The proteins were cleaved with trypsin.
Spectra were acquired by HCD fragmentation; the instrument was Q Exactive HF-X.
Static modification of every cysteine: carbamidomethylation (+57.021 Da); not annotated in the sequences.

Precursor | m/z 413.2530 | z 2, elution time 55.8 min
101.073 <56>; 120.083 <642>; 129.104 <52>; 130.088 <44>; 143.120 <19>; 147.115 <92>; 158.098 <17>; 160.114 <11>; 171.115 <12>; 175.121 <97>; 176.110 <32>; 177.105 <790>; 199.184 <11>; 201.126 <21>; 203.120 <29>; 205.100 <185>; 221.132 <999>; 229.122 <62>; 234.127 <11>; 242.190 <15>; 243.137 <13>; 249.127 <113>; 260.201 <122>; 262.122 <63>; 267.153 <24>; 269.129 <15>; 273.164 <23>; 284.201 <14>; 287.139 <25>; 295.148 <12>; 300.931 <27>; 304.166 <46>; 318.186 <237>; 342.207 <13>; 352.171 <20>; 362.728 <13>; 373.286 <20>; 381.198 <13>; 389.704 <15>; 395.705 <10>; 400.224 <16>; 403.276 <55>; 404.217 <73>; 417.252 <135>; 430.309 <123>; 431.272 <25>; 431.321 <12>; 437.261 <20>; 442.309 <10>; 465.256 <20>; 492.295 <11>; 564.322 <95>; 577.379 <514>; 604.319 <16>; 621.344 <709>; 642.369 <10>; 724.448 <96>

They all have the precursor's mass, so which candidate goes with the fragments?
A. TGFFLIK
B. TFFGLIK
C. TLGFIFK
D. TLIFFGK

Choice B (TFFGLIK). Matched b and y ion counts: 5 for A, 8 for B, 3 for C and 3 for D.

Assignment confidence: 99%
What each peak is:
- y1, 147.115
- y2, 260.201
- y3, 373.286
- y4, 430.309
- y5, 577.379
- y6, 724.448
- y6²⁺, 362.728
- b2, 249.127
- y1-H2O, 129.104
- y1-NH3, 130.088
- y2-H2O, 242.190
- a2, 221.132
- internal GL-CO, 143.120
- internal GL, 171.115
- internal FG-CO, 177.105
- internal FG, 205.100
- internal FF-CO, 267.153
- internal GLI, 284.201
- internal FF, 295.148
- internal FGL, 318.186
- internal FFG, 352.171
- internal FGLI, 431.272
- internal FFGL, 465.256
- imm F, 120.083